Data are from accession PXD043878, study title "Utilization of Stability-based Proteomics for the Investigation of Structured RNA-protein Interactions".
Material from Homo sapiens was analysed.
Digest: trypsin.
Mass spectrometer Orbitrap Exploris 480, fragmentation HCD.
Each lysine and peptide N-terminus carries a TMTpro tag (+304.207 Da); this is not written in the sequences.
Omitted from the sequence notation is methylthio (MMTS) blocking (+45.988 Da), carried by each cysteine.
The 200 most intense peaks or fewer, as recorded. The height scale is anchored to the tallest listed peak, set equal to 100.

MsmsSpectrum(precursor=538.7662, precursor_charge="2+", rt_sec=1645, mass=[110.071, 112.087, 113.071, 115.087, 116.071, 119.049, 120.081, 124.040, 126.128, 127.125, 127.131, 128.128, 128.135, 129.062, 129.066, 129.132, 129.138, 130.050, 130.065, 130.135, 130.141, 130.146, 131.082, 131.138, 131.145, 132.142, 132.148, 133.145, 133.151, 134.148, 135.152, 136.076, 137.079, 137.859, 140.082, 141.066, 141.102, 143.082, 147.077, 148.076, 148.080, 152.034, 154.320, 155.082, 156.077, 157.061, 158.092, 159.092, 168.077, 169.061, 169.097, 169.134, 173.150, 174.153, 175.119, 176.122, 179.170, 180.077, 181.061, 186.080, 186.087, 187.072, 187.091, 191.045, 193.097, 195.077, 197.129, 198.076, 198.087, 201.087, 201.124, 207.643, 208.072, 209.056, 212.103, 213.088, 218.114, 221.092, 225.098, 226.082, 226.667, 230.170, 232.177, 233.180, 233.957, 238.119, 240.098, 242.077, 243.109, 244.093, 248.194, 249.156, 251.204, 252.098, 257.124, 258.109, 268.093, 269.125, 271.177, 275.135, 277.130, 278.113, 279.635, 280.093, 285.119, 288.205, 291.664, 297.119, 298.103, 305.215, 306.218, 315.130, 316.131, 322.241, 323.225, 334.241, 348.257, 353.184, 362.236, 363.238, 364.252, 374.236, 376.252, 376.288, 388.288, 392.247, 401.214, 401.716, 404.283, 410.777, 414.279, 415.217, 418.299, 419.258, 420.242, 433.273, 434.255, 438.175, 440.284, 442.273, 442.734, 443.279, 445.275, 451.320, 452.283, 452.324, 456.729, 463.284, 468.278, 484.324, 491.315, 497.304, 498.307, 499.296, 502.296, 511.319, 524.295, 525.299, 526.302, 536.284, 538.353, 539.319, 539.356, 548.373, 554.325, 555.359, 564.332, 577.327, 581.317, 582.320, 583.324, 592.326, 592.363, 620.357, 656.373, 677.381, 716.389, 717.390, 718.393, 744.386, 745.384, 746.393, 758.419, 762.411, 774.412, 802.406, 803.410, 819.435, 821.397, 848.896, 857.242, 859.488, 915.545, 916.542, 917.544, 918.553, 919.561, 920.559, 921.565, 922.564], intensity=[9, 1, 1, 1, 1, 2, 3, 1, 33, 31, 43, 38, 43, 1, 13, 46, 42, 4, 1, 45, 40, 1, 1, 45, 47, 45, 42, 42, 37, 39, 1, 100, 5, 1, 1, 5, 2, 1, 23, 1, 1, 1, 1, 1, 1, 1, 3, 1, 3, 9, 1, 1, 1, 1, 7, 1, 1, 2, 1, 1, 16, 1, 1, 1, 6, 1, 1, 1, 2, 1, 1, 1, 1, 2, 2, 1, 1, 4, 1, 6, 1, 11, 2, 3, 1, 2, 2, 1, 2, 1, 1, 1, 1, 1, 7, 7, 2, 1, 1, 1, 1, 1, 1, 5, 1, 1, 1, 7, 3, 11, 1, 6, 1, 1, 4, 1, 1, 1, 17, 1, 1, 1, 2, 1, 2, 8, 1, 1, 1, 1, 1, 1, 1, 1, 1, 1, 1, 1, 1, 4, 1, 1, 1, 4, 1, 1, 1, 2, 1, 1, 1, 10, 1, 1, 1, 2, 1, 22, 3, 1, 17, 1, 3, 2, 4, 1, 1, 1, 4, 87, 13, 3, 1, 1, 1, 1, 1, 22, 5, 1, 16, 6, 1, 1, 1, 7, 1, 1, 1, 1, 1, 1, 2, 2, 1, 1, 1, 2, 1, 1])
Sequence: GYGYGQGA, 98%
Mods: only the fixed ones; Molecular formula: C42[13C]7H70N10[15N]2O15; Error: -7.5 ppm; Explained intensity: 82%; Bonds covered: 6 of 7; Order taken from the database: G7-A8
Fragment matches: imm(Y) 136.076 | b3 582.320 | reporter 131.145 | reporter 129.132 | reporter 132.142 | reporter 130.135 | reporter 131.138 | reporter 128.135 | reporter 127.131 | reporter 133.145 | reporter 132.148 | reporter 129.138 | reporter 130.141 | reporter 134.148 | reporter 128.128 | reporter 133.151 | reporter 126.128 | reporter 127.125 | y2 147.077 | b2 525.299 | a4 717.390 | b1 362.236 | b4 745.384 | int GQ 186.087 | y2-H2O 129.066 | b3 iso1 583.324 | cleaved tag 305.215 | a2 497.304 | y3-NH3 258.109 | b5 802.406 | y3-H2O 257.124 | int YG-CO 193.097 | y4-NH3 315.130 | b4 iso1 746.393 | a4 iso1 718.393 | imm(Y) iso1 137.079 | int YG 221.092 | a3 554.325 | b2 iso1 526.302 | int GQ-CO 158.092 | int GQG 243.109 | a1 334.241 | a2 iso1 498.307 | y3 275.135 | b5 iso1 803.410 | reporter 130.146 | int GQ iso1 187.091 | a5 774.412 | b1 iso1 363.238 | int GYG 278.113 | cleaved tag iso1 306.218 | y4-NH3 iso1 316.131 | y2 iso1 148.080 | reporter 135.152